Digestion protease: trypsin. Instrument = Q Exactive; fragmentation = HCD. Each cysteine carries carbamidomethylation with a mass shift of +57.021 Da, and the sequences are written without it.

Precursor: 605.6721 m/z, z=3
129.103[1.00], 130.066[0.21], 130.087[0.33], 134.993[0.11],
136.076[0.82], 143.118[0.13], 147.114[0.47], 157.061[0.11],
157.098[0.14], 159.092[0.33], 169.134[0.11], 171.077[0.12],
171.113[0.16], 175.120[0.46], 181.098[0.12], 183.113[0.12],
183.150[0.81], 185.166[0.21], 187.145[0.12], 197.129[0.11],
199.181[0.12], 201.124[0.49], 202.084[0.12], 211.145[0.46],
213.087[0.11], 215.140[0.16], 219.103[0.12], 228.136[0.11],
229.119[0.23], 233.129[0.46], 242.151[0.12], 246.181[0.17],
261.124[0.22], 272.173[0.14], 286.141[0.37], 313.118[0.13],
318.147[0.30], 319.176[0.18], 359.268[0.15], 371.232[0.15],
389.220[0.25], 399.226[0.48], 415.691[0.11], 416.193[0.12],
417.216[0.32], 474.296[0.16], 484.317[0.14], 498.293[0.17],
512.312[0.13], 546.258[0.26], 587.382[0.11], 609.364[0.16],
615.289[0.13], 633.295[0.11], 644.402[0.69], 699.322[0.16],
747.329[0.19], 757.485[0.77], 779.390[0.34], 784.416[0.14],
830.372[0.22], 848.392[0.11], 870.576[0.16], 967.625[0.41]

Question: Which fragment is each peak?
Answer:
  147.114 y1
  246.181 y2
  359.268 y3
  474.296 y4
  587.382 y5
  644.402 y6
  757.485 y7
  870.576 y8
  967.625 y9
  484.317 y9++
  261.124 b2
  318.147 b3
  417.216 b4
  546.258 b5
  633.295 b6
  747.329 b7
  848.392 b8
  129.103 y1-H2O
  130.087 y1-NH3
  615.289 b6-H2O
  830.372 b8-H2O
  233.129 a2
  389.220 a4
  143.118 int(IG-CO)
  157.098 int(GV)
  171.113 int(IG)
  183.150 int(PI-CO)
  201.124 int(VE-CO)
  202.084 int(SN)
  211.145 int(PI)
  229.119 int(VE)
  286.141 int(GVE)
  399.226 int(IGLD)
  609.364 int(PIIGLD)
  136.076 imm(Y)

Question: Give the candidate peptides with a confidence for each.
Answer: PYGVESNTPIIGLDLVK 0.99